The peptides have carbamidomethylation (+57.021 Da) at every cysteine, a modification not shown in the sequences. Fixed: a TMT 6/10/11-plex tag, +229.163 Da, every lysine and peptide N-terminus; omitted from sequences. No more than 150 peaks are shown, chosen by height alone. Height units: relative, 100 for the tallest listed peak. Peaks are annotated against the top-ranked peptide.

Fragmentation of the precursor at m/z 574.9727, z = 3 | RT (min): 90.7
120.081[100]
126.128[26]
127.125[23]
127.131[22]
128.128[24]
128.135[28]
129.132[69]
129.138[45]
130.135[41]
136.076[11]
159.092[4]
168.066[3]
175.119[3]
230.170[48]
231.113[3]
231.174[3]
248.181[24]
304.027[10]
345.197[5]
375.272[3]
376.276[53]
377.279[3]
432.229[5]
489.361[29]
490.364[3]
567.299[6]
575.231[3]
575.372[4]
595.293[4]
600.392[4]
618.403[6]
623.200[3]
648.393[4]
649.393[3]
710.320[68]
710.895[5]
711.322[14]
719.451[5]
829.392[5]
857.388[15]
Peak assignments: 120.08 -> Imm-F | 126.13 -> reporter ion | 127.13 -> reporter ion | 127.13 -> reporter ion | 128.13 -> reporter ion | 128.14 -> reporter ion | 129.13 -> reporter ion | 129.14 -> reporter ion | 130.14 -> reporter ion | 136.08 -> Imm-Y | 230.17 -> whole tag | 231.17 -> whole tag iso1 | 345.20 -> b1+ | 376.28 -> y1+ | 377.28 -> y1+ iso1 | 432.23 -> b2+ | 489.36 -> y2+ | 490.36 -> y2+ iso1 | 567.30 -> a3+ | 595.29 -> b3+ | 600.39 -> y3-H2O+ | 618.40 -> y3+ | 710.32 -> b4+ | 711.32 -> b4+ iso1 | 719.45 -> y4+ | 829.39 -> a5+ | 857.39 -> b5+
Peptide: DSYDFFTEIK [high]
Mods: only the fixed ones
Chemical formula: C75[13C]8H121N13[15N]2O24
Matched intensity: 90%
Bond coverage: 9 of 9
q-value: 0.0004

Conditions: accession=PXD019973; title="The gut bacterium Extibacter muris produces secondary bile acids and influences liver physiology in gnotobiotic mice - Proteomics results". The sample was taken from Mus musculus. Recorded for this sample: material: liver. Proteins were cut into peptides with trypsin. Mass spectrometer used: Q Exactive HF.